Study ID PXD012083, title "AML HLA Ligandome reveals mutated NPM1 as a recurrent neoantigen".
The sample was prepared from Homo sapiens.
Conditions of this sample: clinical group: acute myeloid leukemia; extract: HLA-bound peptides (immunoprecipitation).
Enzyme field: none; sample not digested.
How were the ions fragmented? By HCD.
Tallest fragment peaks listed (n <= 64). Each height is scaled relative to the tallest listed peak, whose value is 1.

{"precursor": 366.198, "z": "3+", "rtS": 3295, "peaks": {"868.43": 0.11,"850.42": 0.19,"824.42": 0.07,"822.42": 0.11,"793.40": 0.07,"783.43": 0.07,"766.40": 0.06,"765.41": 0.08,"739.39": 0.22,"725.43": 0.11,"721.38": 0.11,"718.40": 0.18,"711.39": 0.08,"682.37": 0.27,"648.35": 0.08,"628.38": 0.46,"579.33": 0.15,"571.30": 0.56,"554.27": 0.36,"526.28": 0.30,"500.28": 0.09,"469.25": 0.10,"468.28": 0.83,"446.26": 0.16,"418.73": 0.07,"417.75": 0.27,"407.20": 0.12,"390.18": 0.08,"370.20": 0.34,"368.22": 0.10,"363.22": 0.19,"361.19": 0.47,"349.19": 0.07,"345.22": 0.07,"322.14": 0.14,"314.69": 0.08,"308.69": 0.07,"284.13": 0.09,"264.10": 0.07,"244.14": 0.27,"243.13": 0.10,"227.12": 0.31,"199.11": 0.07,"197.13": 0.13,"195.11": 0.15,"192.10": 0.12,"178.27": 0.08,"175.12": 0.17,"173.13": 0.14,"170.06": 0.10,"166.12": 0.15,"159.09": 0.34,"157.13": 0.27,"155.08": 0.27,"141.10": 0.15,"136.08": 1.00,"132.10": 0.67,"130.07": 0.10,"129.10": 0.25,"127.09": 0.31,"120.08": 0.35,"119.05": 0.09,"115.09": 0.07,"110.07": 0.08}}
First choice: SRYFKGPEL [very high]
Modified residues: none
Molecular formula: C51H77N13O14
Calculated mass: 1095.5713 Da
Share of listed intensity explained: 41%
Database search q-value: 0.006
Order not shown by the fragments: S1-R2
Peak labels: immonium Y at 136.08, y1 at 132.10, b6-18^2+ at 361.19, b4 at 554.27, immonium F at 120.08, b6^2+ at 370.20, b2-17 at 227.12, a4 at 526.28, b5 at 682.37, b2 at 244.14, b6 at 739.39, b3 at 407.20, b6-18 at 721.38, y2-18 at 243.13, internal GPE at 284.13, b3-17 at 390.18, a6 at 711.39, b7^2+ at 418.73